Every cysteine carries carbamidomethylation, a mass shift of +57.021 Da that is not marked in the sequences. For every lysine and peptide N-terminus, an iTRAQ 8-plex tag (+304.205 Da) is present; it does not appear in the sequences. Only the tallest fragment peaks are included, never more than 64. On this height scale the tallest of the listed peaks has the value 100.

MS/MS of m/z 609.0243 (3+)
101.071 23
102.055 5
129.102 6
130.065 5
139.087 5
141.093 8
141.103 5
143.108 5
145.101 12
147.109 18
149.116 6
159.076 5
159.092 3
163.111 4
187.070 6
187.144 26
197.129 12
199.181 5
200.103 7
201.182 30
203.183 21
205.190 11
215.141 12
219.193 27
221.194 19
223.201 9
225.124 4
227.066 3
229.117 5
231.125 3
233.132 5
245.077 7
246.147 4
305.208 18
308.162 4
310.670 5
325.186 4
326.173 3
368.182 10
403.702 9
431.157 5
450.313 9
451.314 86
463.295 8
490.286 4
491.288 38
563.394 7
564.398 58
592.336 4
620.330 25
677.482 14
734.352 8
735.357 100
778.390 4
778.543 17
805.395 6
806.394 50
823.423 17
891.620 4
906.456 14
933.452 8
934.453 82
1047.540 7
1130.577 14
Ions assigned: 101.07 [imm Q]; 102.06 [imm E]; 159.08 [int. DA-CO]; 159.09 [imm W]; 187.07 [int. DA]; 200.10 [int. AQ]; 227.07 [int. ED-H2O]; 245.08 [int. ED]; 305.21 [cleaved tag]; 451.31 [y1]; 463.30 [a1]; 491.29 [b1]; 564.40 [y2]; 592.34 [a2]; 620.33 [b2]; 677.48 [y3]; 735.36 [b3]; 806.39 [b4]; 891.62 [y5]; 906.46 [a5]; 934.45 [b5]; 1047.54 [b6]; 1130.58 [b7-H2O]
Shortlist:
  WEDAQITLLK, probability 99%
Chemical formula: C70[13C]14H137N19[15N]2O23; Theoretical neutral mass: 1824.0607 Da; Precursor mass error: -5.2 ppm; Taxon: Capra hircus

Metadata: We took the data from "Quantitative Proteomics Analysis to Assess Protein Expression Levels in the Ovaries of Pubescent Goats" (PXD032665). Sample origin: Capra hircus. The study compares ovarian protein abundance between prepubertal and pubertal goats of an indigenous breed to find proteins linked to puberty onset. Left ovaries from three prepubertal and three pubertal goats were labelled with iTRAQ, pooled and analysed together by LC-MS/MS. Conditions of this sample: strain: Anhui white goat; material: ovary; itraq mix: prepubertal and pubertal ovaries. Protease: trypsin. The data come from Q Exactive HF.